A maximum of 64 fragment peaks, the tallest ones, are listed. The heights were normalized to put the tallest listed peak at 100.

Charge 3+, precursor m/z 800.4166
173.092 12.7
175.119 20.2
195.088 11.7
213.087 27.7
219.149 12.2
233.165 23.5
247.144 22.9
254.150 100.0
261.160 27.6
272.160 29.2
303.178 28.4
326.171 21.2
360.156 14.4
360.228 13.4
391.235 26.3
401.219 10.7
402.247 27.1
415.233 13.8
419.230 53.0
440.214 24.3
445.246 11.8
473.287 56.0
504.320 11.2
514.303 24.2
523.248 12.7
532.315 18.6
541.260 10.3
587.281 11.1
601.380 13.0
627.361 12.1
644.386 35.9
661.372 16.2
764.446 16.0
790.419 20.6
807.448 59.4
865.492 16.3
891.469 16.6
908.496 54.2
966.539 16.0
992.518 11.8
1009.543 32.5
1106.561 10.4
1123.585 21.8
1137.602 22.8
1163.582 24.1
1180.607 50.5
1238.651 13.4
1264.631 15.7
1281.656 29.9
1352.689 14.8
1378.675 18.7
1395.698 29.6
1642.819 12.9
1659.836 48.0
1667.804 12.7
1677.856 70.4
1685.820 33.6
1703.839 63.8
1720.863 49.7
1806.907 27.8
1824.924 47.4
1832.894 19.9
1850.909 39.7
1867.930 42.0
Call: ATVFIFPDLNTGNTTYK[Carbamyl]AVQR
Est. probability: 90%
Also possible: n/a
Mods: carbamylation on K17
Calculated monoisotopic mass: 2398.2281 Da
Mass error: -0.1 ppm
Bond coverage: 18 of 20
Order not shown by the fragments: A1-T2, P7-D8
Labelled peaks:
173.092 12.7 (b2)
175.119 20.2 (y1)
195.088 11.7 (?)
213.087 27.7 (int PD)
219.149 12.2 (int VF-CO)
233.165 23.5 (int FI-CO)
247.144 22.9 (int VF)
254.150 100.0 (b3-H2O)
261.160 27.6 (int FI)
272.160 29.2 (b3)
303.178 28.4 (y2)
326.171 21.2 (int PDL)
360.156 14.4 (int FPD)
360.228 13.4 (int VFI)
391.235 26.3 (a4)
401.219 10.7 (b4-H2O)
402.247 27.1 (y3)
415.233 13.8 (?)
419.230 53.0 (b4)
440.214 24.3 (int PDLN)
445.246 11.8 (?)
473.287 56.0 (y4)
504.320 11.2 (a5)
514.303 24.2 (b5-H2O)
523.248 12.7 (?)
532.315 18.6 (b5)
541.260 10.3 (int PDLNT)
587.281 11.1 (?)
601.380 13.0 (?)
627.361 12.1 (y5-NH3)
644.386 35.9 (y5)
661.372 16.2 (b6-H2O)
764.446 16.0 (?)
790.419 20.6 (y6-NH3)
807.448 59.4 (y6)
865.492 16.3 (?)
891.469 16.6 (b8)
908.496 54.2 (y7)
966.539 16.0 (?)
992.518 11.8 (y8-NH3)
1009.543 32.5 (y8)
1106.561 10.4 (y9-NH3)
1123.585 21.8 (y9)
1137.602 22.8 (?)
1163.582 24.1 (y10-NH3)
1180.607 50.5 (y10)
1238.651 13.4 (?)
1264.631 15.7 (y11-NH3)
1281.656 29.9 (y11)
1352.689 14.8 (?)
1378.675 18.7 (y12-NH3)
1395.698 29.6 (y12)
1642.819 12.9 (?)
1659.836 48.0 (?)
1667.804 12.7 (?)
1677.856 70.4 (?)
1685.820 33.6 (?)
1703.839 63.8 (y15-NH3)
1720.863 49.7 (y15)
1806.907 27.8 (?)
1824.924 47.4 (?)
1832.894 19.9 (?)
1850.909 39.7 (y16-NH3)
1867.930 42.0 (y16)

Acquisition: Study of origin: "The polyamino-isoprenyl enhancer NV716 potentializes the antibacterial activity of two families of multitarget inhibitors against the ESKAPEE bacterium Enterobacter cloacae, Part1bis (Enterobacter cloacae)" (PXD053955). Sample from Enterobacter cloacae. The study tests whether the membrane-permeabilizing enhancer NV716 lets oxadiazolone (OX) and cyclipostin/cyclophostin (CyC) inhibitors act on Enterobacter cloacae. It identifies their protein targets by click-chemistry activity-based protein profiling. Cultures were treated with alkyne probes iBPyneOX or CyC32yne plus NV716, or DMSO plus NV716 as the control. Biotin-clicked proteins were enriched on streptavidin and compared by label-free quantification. Conditions of this sample: strain: ATCC 23355; material: cell lysate; extract: streptavidin enrichment of click-labelled proteins. The protease used was trypsin. What were the spectra measured on? Q Exactive Plus. Multiply charged fragments may be listed at their singly charged m/z, since the data were charge-deconvoluted.